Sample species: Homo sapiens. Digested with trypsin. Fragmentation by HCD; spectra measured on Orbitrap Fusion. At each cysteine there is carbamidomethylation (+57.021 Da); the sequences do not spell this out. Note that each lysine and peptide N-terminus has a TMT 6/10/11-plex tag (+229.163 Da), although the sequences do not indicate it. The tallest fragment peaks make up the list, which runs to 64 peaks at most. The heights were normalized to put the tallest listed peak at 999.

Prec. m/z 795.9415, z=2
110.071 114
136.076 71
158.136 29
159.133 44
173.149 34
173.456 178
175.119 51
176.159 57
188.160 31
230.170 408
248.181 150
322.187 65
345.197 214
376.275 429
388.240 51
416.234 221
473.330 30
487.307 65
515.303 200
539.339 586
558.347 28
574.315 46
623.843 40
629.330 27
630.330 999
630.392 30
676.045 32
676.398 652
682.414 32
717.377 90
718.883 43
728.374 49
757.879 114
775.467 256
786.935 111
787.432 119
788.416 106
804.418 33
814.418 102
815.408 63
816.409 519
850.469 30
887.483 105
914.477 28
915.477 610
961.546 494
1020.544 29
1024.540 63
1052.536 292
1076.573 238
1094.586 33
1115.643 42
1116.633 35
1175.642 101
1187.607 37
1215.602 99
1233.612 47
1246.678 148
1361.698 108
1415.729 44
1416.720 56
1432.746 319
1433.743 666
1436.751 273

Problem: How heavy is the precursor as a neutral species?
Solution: Neutral mass: 1589.868 Da; formula: (m/z − 1.00728) × 2.

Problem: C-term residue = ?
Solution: Lysine, K.

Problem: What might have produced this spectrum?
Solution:
1. DAVDWVHYK (confidence 0.99)

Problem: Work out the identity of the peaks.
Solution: 110.071 = Imm-H, 136.076 = Imm-Y, 230.170 = intact tag, 345.197 = b1, 376.275 = y1, 388.240 = y4 2+, 416.234 = b2, 487.307 = a3, 515.303 = b3, 539.339 = y2, 623.843 = y8 2+, 630.330 = b4, 676.398 = y3, 775.467 = y4, 786.935 = parent-H2O 2+, 787.432 = parent-H2O 2+ isotope, 788.416 = a5, 816.409 = b5, 887.483 = a6, 915.477 = b6, 961.546 = y5, 1024.540 = a7, 1052.536 = b7, 1076.573 = y6, 1175.642 = y7, 1187.607 = a8, 1215.602 = b8, 1246.678 = y8

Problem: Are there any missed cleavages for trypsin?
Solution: No, none.

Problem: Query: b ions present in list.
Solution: b1, b2, b3, b4, b5, b6, b7 and b8.

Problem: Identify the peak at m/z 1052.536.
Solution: m/z: 1052.536 | Ion: b7 | Description: the first 7 residues (DAVDWVH), charge 1+

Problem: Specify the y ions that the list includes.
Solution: y1, y2, y3, y4, y5, y6, y7 and y8.